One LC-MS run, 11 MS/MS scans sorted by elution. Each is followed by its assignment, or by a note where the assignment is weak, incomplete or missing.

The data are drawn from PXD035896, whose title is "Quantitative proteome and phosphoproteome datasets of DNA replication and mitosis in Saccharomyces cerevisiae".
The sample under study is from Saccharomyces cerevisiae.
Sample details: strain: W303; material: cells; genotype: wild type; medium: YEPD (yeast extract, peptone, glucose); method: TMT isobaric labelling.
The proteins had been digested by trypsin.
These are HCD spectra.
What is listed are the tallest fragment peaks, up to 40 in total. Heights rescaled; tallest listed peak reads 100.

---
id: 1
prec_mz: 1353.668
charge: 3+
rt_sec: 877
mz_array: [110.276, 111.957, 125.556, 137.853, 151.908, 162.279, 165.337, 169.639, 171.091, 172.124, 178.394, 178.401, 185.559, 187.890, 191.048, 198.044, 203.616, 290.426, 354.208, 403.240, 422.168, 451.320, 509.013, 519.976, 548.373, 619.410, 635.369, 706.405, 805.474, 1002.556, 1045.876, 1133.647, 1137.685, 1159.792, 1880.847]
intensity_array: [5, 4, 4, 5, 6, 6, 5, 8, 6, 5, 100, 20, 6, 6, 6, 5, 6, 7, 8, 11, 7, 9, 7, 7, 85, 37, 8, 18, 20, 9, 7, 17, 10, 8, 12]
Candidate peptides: no reliable match

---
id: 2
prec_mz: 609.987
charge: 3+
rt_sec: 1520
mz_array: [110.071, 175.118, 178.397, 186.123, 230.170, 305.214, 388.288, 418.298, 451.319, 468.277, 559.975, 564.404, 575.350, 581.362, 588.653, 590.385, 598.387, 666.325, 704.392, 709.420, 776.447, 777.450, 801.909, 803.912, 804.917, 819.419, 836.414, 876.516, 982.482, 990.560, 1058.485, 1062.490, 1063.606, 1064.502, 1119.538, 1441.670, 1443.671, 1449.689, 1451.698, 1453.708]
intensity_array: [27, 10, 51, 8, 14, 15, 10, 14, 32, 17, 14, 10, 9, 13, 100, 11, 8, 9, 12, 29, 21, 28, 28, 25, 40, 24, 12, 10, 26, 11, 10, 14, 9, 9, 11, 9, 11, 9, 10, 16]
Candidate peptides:
* [TMTpro]-YLQHYDESLLSR - 98%
Annotation: b(3) at 709.420 | Imm-H at 110.071 | y(8) at 982.482 | y(7) at 819.419 | b(1) at 468.277 | cleaved tag at 305.214 | b(2) at 581.362 | y(6) at 704.392 | y(9) at 1119.538 | y(1) at 175.118 | y(5) at 575.350

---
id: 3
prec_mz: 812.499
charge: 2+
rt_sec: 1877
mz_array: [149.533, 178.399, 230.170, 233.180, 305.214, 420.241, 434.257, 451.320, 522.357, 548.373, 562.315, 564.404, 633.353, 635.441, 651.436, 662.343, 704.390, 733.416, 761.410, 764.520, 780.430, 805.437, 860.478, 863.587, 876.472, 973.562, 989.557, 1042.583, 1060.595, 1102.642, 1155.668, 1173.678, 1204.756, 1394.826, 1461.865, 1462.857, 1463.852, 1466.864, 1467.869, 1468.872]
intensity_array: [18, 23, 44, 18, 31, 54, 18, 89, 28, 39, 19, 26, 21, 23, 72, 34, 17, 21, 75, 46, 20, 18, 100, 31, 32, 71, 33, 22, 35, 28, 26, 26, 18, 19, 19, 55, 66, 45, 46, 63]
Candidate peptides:
* [TMTpro]-EQAATALLAK[TMTpro] - 99%
Annotation: y(1) at 451.320 | b(7) at 989.557 | b(6) at 876.472 | cleaved tag at 305.214 | y(2) at 522.357 | b(8) at 1102.642 | b(9) at 1173.678 | b(9)-H2O at 1155.668 | y(3) at 635.441 | b(3) at 633.353 | b(2) at 562.315 | b(5) at 805.437 | b(1) at 434.257 | b(4) at 704.390
Apparently also in the isolation window: [TMTpro]-DQGGVVISIK[TMTpro] (2+, m/z 812.50): y(2) at 564.404 | y(3) at 651.436 | b(4) at 662.343 | b(5) at 761.410 | y(4) at 764.520 | b(6) at 860.478 | y(5) at 863.587 | b(7) at 973.562 | b(8) at 1060.595 | y(9) at 1204.756

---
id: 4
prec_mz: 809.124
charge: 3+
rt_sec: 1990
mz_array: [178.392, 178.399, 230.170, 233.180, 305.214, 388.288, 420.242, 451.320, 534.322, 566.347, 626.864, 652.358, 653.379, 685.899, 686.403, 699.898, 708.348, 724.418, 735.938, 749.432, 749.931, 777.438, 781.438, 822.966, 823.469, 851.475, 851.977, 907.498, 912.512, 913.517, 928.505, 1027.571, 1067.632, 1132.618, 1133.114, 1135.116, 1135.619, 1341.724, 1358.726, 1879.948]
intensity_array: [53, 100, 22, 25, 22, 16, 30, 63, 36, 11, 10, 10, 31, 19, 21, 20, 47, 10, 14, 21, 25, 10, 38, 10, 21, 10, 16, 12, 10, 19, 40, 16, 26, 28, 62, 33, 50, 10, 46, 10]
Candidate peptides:
* [TMTpro]-DASGK[TMTpro]PSFVFGASDK[TMTpro] - 99%
Annotation: y(1) at 451.320 | y(10) at 1358.726 | y(6) at 928.505 | y(5) at 781.438 | b(5) 2+ at 534.322 | y(3) at 653.379 | b(1) at 420.242 | b(5) at 1067.632 | b(9) 2+ 13C at 749.931 | cleaved tag at 305.214 | b(9) 2+ at 749.432 | b(8) 2+ at 699.898 | b(11) 2+ 13C at 851.977 | y(7) at 1027.571 | y(2) at 566.347 | b(11) 2+ at 851.475 | b(10) 2+ at 822.966 | y(4) at 724.418

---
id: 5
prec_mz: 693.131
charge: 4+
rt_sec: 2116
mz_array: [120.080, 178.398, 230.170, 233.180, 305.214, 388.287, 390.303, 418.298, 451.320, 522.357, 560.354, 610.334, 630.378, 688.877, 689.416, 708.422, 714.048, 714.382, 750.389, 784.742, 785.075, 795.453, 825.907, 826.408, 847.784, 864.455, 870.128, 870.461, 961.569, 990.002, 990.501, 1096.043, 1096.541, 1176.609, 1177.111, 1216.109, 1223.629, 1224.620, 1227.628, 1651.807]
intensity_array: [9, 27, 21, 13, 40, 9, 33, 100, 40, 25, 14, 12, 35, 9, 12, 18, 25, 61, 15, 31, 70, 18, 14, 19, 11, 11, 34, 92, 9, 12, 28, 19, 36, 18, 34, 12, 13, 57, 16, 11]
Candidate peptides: unassigned

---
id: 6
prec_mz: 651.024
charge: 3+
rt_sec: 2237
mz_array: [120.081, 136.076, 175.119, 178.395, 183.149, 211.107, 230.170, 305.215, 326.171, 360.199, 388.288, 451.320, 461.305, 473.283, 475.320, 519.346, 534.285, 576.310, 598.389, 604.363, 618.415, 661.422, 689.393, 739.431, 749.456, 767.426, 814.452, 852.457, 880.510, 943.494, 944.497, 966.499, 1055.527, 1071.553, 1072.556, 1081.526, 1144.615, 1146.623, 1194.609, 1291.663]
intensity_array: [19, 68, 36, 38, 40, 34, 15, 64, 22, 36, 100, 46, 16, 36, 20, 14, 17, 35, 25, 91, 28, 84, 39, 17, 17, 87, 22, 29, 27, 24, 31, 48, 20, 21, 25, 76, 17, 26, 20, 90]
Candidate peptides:
* [TMTpro]-GIEYLQENNIIGQR - 99%
Annotation: b(3) at 604.363 | b(4) at 767.426 | Imm-Y at 136.076 | cleaved tag at 305.215 | y(4) at 473.283 | y(1) at 175.119 | y(3) at 360.199 | b(5) at 880.510 | y(9) 13C at 1072.556 | y(8) at 943.494 | y(7) at 814.452 | y(9) at 1071.553 | b(2) at 475.320 | a(4) at 739.431

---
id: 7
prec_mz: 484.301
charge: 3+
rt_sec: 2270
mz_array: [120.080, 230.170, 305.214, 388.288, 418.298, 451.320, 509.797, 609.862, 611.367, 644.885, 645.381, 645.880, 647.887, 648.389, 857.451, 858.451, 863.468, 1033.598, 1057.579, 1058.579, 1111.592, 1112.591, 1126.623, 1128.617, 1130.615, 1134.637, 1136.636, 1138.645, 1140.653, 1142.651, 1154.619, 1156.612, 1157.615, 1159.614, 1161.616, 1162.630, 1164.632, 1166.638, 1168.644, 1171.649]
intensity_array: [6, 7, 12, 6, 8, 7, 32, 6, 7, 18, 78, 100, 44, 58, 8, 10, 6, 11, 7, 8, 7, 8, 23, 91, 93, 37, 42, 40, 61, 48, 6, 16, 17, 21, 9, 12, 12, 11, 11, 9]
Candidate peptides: unknown

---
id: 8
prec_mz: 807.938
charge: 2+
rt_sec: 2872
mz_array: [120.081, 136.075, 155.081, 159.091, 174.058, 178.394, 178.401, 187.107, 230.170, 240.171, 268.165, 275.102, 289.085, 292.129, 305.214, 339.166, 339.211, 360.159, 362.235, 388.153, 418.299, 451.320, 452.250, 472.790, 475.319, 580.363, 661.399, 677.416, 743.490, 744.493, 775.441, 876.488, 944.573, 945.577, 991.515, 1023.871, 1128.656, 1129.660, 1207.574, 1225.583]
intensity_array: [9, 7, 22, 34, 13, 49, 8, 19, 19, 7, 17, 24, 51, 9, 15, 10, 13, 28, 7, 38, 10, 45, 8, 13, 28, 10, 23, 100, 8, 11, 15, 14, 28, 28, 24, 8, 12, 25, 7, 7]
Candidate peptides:
* [Acetyl]-MDVVPSPGLPEK[TMTpro] - 95%
Annotation: y(3) at 677.416 | b(2) at 289.085 | y(1) at 451.320 | b(3) at 388.153 | y(6) 13C at 945.577 | a(3) at 360.159 | y(6) at 944.573 | PG internal at 155.081 | PGL internal at 268.165 | cleaved tag at 305.214 | y(6) 2+ at 472.790 | b(1) at 174.058 | y(8) at 1128.656 | y(2) at 580.363 | PSPG internal at 339.166 | PSPGL internal at 452.250

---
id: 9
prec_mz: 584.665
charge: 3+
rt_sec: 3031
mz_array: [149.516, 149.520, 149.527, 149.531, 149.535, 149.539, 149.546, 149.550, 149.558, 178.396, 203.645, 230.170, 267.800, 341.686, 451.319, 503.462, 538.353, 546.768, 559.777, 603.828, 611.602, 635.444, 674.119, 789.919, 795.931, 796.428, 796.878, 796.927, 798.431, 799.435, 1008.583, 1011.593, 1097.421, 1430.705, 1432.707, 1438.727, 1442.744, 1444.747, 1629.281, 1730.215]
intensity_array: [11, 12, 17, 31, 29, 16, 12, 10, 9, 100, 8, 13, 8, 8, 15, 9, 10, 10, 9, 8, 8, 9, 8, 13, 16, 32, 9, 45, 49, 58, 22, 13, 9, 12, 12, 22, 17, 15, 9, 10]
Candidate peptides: no peptide assigned

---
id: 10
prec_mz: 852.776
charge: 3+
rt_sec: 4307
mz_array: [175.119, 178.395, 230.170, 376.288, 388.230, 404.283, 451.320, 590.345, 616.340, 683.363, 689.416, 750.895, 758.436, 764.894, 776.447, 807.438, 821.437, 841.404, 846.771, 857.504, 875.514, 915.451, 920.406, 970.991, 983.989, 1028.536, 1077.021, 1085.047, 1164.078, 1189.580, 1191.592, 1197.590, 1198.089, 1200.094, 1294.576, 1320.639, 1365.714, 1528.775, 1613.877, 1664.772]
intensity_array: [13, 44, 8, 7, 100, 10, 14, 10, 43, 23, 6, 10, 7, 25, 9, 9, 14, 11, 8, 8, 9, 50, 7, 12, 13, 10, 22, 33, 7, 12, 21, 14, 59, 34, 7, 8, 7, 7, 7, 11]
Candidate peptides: not identified

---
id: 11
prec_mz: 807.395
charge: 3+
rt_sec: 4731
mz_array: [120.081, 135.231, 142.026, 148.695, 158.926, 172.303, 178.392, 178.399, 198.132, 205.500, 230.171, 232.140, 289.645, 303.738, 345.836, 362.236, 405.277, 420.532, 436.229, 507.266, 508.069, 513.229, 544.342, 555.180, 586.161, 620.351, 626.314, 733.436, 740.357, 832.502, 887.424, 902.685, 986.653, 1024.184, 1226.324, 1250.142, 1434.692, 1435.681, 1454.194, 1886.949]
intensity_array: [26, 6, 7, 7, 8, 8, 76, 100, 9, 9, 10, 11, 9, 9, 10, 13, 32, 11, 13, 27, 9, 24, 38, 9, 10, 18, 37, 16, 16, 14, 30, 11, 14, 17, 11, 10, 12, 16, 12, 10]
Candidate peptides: no reliable match